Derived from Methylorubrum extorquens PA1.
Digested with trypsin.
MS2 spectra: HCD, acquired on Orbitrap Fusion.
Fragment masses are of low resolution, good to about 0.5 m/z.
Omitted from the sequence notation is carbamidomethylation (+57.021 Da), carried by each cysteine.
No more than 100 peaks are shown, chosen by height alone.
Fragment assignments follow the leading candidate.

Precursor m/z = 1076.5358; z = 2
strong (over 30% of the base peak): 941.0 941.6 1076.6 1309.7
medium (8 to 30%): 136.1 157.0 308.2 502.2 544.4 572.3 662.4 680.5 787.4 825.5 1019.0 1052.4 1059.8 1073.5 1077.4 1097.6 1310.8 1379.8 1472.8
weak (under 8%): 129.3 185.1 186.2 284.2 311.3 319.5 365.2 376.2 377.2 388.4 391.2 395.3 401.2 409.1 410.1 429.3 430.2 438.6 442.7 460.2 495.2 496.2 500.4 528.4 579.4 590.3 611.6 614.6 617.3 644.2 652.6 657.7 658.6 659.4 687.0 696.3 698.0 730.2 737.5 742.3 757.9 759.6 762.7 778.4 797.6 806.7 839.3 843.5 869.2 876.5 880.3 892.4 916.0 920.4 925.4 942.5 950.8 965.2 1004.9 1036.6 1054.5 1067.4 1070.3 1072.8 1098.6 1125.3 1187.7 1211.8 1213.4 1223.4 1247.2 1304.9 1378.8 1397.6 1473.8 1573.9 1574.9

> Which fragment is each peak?
401.2: y3
502.2: y4
617.3: y5
787.4: y7
1097.6: y9
1309.7: y11
1472.8: y12
1573.9: y13
941.0: y16++
185.1: b2
579.4: b6
680.5: b7
843.5: b8
662.4: b7-H2O
825.5: b8-H2O
157.0: y1-H2O or a2
136.1: imm. Y
1098.6: y9 isotope
1310.8: y11 isotope
1473.8: y12 isotope
1574.9: y13 isotope

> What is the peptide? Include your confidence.
IASPPITYPDFYGIDTPER, 0.99

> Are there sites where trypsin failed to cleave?
None.